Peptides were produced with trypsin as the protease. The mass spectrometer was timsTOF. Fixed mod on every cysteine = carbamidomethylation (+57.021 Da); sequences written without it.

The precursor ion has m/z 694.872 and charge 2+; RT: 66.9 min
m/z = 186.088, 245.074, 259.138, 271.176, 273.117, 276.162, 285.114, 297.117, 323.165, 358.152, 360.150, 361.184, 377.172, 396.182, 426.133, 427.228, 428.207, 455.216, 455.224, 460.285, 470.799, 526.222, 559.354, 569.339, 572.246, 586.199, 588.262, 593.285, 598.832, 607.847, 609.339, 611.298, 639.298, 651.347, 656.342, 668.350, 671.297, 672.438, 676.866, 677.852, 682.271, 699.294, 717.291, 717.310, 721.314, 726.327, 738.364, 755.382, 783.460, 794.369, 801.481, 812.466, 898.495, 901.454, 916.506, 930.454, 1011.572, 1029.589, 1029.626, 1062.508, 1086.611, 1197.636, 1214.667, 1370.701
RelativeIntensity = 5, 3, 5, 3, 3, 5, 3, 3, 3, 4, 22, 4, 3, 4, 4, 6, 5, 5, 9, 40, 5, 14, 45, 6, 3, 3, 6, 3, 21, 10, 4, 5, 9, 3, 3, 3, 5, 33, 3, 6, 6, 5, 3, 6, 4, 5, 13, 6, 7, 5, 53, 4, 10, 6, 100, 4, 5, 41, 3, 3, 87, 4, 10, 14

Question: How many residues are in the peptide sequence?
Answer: Number of residues: 13.

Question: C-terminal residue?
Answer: Arginine, i.e. R.

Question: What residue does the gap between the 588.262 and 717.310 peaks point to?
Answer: The residue mass of glutamate (E) is 129.043, which matches the gap of 129.048.

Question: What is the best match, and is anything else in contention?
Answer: SSQGLDELVAITR - confident, 99%

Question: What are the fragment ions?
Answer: y2 276.162 | y4 460.285 | y5 559.354 | y6 672.438 | y7 801.481 | y8 916.506 | y9 1029.589 | y10 1086.611 | y11 1214.667 | y12++ 651.347 | b4 360.150 | b6 588.262 | b7 717.310 | y2-NH3 259.138 | y7-H2O 783.460 | y8-H2O 898.495 | y9-H2O 1011.572 | y11-NH3 1197.636 | y11-H2O++ 598.832 | b5-H2O 455.224 | b7-H2O 699.294 | internal QG 186.088 | internal DE 245.074 | internal SQG 273.117

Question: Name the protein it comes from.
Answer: 2-oxoglutarate dehydrogenase-like, mitochondrial (OGDHL, A0A3Q1MWU4), residues 1044 to 1056.

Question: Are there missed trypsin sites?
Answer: Zero.

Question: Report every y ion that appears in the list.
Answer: y2, y4, y5, y6, y7, y8, y9, y10, y11 and y12.